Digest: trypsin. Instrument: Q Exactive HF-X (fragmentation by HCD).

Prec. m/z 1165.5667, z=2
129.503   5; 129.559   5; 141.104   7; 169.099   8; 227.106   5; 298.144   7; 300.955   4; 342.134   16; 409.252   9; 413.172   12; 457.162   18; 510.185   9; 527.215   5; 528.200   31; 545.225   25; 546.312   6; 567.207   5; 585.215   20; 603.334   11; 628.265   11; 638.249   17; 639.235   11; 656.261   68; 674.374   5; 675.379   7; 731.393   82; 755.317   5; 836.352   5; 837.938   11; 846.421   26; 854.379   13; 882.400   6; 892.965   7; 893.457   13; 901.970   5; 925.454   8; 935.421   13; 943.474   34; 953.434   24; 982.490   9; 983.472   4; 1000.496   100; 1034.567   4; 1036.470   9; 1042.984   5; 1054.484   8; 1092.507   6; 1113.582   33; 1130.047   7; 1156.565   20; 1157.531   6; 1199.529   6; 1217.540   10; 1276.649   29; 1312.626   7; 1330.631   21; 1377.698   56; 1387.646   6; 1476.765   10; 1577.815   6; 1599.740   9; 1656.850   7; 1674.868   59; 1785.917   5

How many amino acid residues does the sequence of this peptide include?
A total of 22 residues.

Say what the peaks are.
409.252 -> y3+ +YVK; 546.312 -> y4+ +H; 603.334 -> y5+ +G; 674.374 -> y6+ +A; 731.393 -> y7+ +G; 846.421 -> y8+ +N[Deamidated]; 943.474 -> y9+ +P; 1000.496 -> y10+ +G; 1113.582 -> y11+ +I; 1276.649 -> y12+ +Y; 1377.698 -> y13+ +T; 1476.765 -> y14+ +V; 1577.815 -> y15+ +T; 1674.868 -> y16+ +P; 837.938 -> y16++; 901.970 -> y17++ +Q; 1130.047 -> y21++; 169.099 -> b2+ +AP; 298.144 -> b3+ +E; 413.172 -> b4+ +D; 528.200 -> b5+ +D; 656.261 -> b6+ +Q; 953.434 -> b9+ +PTV; 1054.484 -> b10+ +T; 1217.540 -> b11+ +Y; 1330.631 -> b12+ +I; 1387.646 -> b13+ +G; 1599.740 -> b15+ +PN[Deamidated]; 1042.984 -> b20++; 1092.507 -> b21++ +V; 983.472 -> y10-NH3+; 1656.850 -> y16-H2O+; 1785.917 -> y17-NH3+; 892.965 -> y17-H2O++; 893.457 -> y17-NH3++; 510.185 -> b5-H2O+; 638.249 -> b6-H2O+; 639.235 -> b6-NH3+; 836.352 -> b8-H2O+; 935.421 -> b9-H2O+; 1036.470 -> b10-H2O+; 1199.529 -> b11-H2O+; 1312.626 -> b12-H2O+; 141.104 -> a2+; 628.265 -> a6+; 1156.565 -> p-H2O++; 227.106 -> internal-PE; 342.134 -> internal-PED; 457.162 -> internal-PEDD; 675.379 -> internal-PTVTYI

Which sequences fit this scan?
* APEDDQPTVTYIGPN[Deamidated]GAGHYVK - very high, 99%

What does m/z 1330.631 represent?
Ion b12+ is the peak at m/z 1330.631: the first 12 residues (APEDDQPTVTYI), charge 1+.

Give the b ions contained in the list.
b2, b3, b4, b5, b6, b9, b10, b11, b12, b13, b15, b20 and b21.

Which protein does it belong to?
6-phosphogluconate dehydrogenase, decarboxylating (gndA, A0AB35FZZ9, Leuconostoc gelidum), residues 163 to 184 (other genes whose proteins hold it: 2).